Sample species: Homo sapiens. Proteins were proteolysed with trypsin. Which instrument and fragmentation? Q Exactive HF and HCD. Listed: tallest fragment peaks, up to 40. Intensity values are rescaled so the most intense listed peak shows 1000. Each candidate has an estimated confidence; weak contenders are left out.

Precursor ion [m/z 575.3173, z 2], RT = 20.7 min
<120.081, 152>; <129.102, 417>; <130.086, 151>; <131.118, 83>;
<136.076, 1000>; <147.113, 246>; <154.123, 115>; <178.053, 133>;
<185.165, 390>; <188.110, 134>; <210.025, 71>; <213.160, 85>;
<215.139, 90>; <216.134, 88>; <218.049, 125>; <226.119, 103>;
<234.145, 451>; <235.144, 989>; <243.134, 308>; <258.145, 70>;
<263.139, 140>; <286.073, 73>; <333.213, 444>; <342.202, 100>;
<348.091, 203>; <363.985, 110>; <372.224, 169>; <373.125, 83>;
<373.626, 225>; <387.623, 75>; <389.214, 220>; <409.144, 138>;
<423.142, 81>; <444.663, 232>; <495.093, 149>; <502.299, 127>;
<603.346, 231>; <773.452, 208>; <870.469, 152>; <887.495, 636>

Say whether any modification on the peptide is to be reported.
Nope.

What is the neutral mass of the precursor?
Neutral mass = 2 × (m/z − 1.00728) = 1148.620 Da.

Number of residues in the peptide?
Residue count: 11.

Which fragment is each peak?
| m/z | ion |
|---|---|
| 129.102 | y1-H2O+ |
| 130.086 | y1-NH3+ |
| 136.076 | Y immonium |
| 147.113 | y1+ |
| 215.139 | int. LT |
| 235.144 | a2+ |
| 258.145 | y2-NH3+ |
| 263.139 | b2+ |
| 389.214 | y4+ |
| 502.299 | y5+ |
| 603.346 | y6+ |
| 773.452 | y8+ |
| 870.469 | y9-NH3+ |
| 887.495 | y9+ |

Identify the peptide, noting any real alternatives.
YVNGLTLGGQK (prob. 0.99)

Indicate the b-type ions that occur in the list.
b2.

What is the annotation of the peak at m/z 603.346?
The signal at m/z 603.346 is annotated y6+: the last 6 residues (TLGGQK), charge 1+.

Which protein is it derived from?
Profilin-1 (PFN1, P07737), residues 60 to 70.

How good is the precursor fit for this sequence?
The calculated m/z is 575.3168, so the error is +0.9 ppm.